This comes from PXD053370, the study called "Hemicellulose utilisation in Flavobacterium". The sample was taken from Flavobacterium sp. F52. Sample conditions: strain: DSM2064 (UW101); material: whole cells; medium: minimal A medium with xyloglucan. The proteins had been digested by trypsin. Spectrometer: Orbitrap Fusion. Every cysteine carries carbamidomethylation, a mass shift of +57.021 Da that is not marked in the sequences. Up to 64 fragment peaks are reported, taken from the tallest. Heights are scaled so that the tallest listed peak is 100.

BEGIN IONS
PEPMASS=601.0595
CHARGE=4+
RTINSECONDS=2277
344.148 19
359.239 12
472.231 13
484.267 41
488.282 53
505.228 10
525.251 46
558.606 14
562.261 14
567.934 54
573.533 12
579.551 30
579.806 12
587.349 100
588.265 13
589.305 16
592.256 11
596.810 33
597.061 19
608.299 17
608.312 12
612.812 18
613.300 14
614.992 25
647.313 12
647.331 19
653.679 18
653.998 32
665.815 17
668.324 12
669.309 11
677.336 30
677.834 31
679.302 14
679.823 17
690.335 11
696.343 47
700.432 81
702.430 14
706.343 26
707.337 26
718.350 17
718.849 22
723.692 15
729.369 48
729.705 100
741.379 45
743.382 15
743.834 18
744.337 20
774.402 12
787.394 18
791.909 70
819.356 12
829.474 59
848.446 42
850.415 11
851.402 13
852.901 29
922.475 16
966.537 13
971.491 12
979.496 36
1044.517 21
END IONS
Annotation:
359.24	y3
488.28	y4
587.35	y5
700.43	y6
829.47	y7
966.54	y8
612.81	y10 2+
677.34	y11 2+
741.38	y12 2+
791.91	y13 2+
848.45	y14 2+
614.99	y15 3+
979.50	y16 2+
696.34	y17 3+
729.37	y18 3+
706.34	b6
589.31	b10 2+
718.35	b12 2+
851.40	b14 2+
567.93	b14 3+
668.32	y11-H2O 2+
596.81	p-NH3 4+
505.23	internal EDFL
597.06	p-NH3 4+ M+1
677.83	y11 2+ M+1
718.85	b12 2+ M+1
729.71	y18 3+ M+1
Candidate peptides:
* SKVEDFLTKEEEHEIVEAIR, probability 99%
Mods: none; Theoretical neutral mass: 2400.2173 Da; Precursor error: -3.5 ppm; Matched intensity: 61%; Bond coverage: 15 of 19; Measured neutral mass: 2400.209 Da